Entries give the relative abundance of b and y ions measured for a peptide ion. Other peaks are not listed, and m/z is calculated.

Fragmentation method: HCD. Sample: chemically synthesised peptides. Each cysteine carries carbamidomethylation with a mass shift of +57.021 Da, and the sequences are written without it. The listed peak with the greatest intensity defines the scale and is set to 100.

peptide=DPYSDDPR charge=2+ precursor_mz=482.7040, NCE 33
-----
(175.1190 7) <y1>
(213.0870 11) <b2>
(272.1717 100) <y2>
(376.1503 4) <b3>
(463.1823 2) <b4>
(502.2256 2) <y4>
(578.2093 5) <b5>
(589.2576 9) <y5>
(693.2362 3) <b6>
(752.3210 9) <y6>
-----

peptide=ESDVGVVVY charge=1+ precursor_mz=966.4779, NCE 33
-----
(182.0812 4) <y1>
(217.0819 2) <b2>
(281.1496 16) <y2>
(332.1089 41) <b3>
(380.2180 2) <y3>
(431.1772 30) <b4>
(488.1987 67) <b5>
(587.2672 100) <b6>
(686.3356 38) <b7>
(785.4039 3) <b8>
-----

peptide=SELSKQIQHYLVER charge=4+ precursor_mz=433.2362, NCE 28
-----
(175.1190 11) <y1>
(217.0819 32) <b2>
(304.1616 6) <y2>
(330.1660 1) <b3>
(340.1923 4) <y5^2>
(403.2299 20) <y3>
(408.7218 13) <y6^2>
(438.5823 12) <y10^3>
(443.2383 2) <b11^3>
(467.5930 34) <y11^3>
(472.7511 2) <y7^2>
(505.2877 100) <y12^3>
(516.3140 26) <y4>
(526.2802 10) <b9^2>
(529.2931 9) <y8^2>
(545.2930 2) <b5>
(548.3019 10) <y13^3>
(593.3224 15) <y9^2>
(607.8118 2) <b10^2>
(657.3699 17) <y10^2>
(673.3515 3) <b6>
(679.3774 22) <y5>
(700.8859 31) <y11^2>
(816.4363 8) <y6>
(944.4948 3) <y7>
(1057.5789 2) <y8>
-----

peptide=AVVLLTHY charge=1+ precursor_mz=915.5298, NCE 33
-----
(171.1128 15) <b2>
(182.0812 4) <y1>
(270.1812 74) <b3>
(319.1401 100) <y2>
(383.2653 48) <b4>
(420.1878 57) <y3>
(496.3493 14) <b5>
(533.2719 21) <y4>
(597.3970 14) <b6>
(646.3559 19) <y5>
(734.4559 7) <b7>
(745.4243 8) <y6>
-----

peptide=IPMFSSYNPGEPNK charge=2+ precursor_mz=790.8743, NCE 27
-----
(147.1128 2) <y1>
(211.1441 17) <b2>
(261.1557 3) <y2>
(342.1846 8) <b3>
(358.2085 51) <y3>
(487.2511 2) <y4>
(489.2530 8) <b4>
(544.2725 1) <y5>
(576.2850 4) <b5>
(620.2856 2) <y11^2>
(641.3253 36) <y6>
(685.8059 3) <y12^2>
(734.3323 100) <y13^2>
(755.3682 12) <y7>
(826.3804 2) <b7>
(918.4316 9) <y8>
(940.4233 11) <b8>
(1005.4636 15) <y9>
(1092.4956 36) <y10>
(1094.4976 1) <b10>
(1223.5402 16) <b11>
(1239.5641 36) <y11>
(1370.6045 25) <y12>
(1467.6573 6) <y13>
-----